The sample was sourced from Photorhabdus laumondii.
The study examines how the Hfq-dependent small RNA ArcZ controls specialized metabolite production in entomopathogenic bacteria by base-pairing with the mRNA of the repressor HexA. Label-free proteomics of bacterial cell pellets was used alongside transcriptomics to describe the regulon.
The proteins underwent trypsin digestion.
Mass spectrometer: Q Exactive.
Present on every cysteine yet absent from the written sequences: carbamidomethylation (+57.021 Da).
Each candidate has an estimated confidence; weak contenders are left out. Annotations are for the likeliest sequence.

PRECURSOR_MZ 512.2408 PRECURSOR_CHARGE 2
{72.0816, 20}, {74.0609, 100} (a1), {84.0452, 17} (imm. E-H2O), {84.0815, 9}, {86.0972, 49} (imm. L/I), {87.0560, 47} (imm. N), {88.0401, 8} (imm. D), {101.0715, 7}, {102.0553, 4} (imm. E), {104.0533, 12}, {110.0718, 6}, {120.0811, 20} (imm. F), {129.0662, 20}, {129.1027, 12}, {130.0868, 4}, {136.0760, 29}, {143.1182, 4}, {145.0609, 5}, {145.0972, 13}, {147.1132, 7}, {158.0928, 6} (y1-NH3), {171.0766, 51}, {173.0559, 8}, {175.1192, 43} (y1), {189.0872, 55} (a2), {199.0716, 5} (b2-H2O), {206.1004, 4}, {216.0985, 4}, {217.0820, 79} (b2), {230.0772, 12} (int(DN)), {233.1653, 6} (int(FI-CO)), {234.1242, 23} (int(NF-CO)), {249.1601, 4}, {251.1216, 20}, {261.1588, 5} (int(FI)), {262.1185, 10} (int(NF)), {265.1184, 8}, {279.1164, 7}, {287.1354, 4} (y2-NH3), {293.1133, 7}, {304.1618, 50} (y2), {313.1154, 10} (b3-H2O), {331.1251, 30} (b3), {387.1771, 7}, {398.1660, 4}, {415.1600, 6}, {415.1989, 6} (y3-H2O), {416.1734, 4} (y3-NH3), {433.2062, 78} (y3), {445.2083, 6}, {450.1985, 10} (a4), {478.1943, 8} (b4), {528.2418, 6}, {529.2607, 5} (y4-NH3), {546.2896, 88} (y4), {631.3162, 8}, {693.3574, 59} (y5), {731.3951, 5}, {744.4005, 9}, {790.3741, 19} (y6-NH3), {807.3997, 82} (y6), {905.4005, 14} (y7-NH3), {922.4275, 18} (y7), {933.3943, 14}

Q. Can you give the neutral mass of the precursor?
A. The value is 1022.467 Da, the product of (m/z − 1.00728) and 2.

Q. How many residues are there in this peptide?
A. The peptide has 8 residues.

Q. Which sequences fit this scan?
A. TDNFIEER - confident, 99%

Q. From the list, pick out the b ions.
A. b2, b3 and b4.